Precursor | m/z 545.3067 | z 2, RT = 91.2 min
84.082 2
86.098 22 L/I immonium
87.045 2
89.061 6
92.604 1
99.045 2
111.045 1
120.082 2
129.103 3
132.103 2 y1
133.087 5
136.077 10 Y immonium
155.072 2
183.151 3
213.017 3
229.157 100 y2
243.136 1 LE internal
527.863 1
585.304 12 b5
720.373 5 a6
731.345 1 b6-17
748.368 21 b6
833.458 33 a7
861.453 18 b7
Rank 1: REGLEYIPL
Conf.: very high, 99%
Next best: none found
PTMs: none | Chemical formula: C50H80N12O15 | Theoretical neutral mass: 1088.5866 Da | Mass error: +11.2 ppm | Matched intensity: 87% | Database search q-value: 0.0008 | Species: Homo sapiens | Measured neutral mass: 1088.599 Da | Residues the ladder does not order: R1-E5

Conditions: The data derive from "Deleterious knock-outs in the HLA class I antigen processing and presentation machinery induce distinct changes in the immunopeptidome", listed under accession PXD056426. The sample originates from Homo sapiens. Sample conditions: strain: HAP1; material: cultured cells; extract: HLA class I immunopeptides (W6/32 immunoprecipitation). The peptides were analyzed without enzymatic digestion. Instrument: Q Exactive HF; fragmentation: HCD.